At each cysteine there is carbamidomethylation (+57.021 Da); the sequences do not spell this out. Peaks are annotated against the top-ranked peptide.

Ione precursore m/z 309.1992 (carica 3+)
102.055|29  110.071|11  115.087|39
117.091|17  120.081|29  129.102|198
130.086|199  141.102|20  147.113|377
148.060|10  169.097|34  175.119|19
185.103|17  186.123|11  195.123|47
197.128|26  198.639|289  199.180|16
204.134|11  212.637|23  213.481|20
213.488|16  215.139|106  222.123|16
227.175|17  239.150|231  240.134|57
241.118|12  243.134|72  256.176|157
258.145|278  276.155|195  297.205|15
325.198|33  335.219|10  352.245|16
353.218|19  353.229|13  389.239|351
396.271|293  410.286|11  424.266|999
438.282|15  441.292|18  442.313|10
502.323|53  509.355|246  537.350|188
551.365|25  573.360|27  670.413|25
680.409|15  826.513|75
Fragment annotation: 147.113 (y1), 276.155 (y2), 389.239 (y3), 195.123 (y3^2), 502.323 (y4), 169.097 (b2), 325.198 (b3), 424.266 (b4), 212.637 (b4^2), 537.350 (b5), 129.102 (y1-18), 130.086 (y1-17), 258.145 (y2-18), 141.102 (a2), 297.205 (a3), 396.271 (a4), 509.355 (a5), 199.180 (int II-28), 215.139 (int IE-28), 227.175 (int II), 243.134 (int IE), 256.176 (int RV), 102.055 (imm E)
Ranking: {"[+26.0157]-AARVIIEK": "90%"}
Modifications: an acetaldehyde adduct on the N-terminus; Backbone bonds with an ion: 6 of 7; Measured neutral mass: 924.576 Da; Stretches of unproven order: A1-A2

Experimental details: Sample: Homo sapiens. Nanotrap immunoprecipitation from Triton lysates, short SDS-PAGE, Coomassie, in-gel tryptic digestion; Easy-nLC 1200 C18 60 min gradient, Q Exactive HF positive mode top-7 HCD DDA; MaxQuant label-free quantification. Sample conditions: strain: U2OS; material: cell lysate pull-down (bound fraction); extract: nanotrap immunoprecipitation. The digestion used trypsin. Data acquired on Q Exactive HF. Charge deconvolution was applied to those fragments whose charge was readable.